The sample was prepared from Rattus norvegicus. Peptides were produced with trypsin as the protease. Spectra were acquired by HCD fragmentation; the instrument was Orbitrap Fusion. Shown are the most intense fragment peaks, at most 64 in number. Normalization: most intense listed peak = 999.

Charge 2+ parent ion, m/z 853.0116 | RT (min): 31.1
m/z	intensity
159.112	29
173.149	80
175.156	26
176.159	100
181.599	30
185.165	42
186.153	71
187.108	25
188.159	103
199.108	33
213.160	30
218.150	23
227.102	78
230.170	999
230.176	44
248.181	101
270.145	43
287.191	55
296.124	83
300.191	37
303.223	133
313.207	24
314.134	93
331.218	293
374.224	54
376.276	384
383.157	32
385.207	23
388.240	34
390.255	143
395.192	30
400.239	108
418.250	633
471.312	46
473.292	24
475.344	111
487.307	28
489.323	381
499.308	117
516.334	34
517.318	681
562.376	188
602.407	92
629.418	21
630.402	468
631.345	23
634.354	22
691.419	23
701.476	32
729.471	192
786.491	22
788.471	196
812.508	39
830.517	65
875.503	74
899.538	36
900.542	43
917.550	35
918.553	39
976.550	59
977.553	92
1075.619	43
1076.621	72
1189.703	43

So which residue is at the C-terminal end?
K (lysine).

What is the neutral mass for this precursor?
1704.009 Da, obtained as 2 × (m/z − 1.00728).

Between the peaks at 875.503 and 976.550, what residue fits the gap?
The peaks are 101.047 apart, matching threonine (T) with residue mass 101.048.

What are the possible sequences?
[TMT6plex]-TSVIVTSPESVK[TMT6plex]
Match confidence: 0.99

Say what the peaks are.
230.170,whole tag
517.318,b3
418.250,b2
630.402,b4
376.276,y1
489.323,a3
331.218,b1
788.471,y5
729.471,b5
562.376,y3
390.255,a2
303.223,a1
499.308,b3-H2O
475.344,y2
400.239,b2-H2O
314.134,int. SPE
602.407,a4
296.124,int. SPE-H2O
227.102,int. PE
875.503,y6
830.517,b6
976.550,y7
1075.619,y8
185.165,int. VI-CO
812.508,b6-H2O
918.553,b7 isotope
300.191,int. SVI
899.538,b7-H2O
917.550,b7
199.108,int. PE-CO
701.476,a5
213.160,int. VI
159.112,int. SV-CO
187.108,int. SV
385.207,int. VTSP
691.419,y4

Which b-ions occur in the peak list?
b1, b2, b3, b4, b5, b6 and b7.

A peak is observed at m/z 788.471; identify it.
The ion y5 accounts for m/z 788.471: the last 5 residues (PESVK), charge 1+.

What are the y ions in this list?
y1, y2, y3, y4, y5, y6, y7 and y8.

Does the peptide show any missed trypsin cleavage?
No.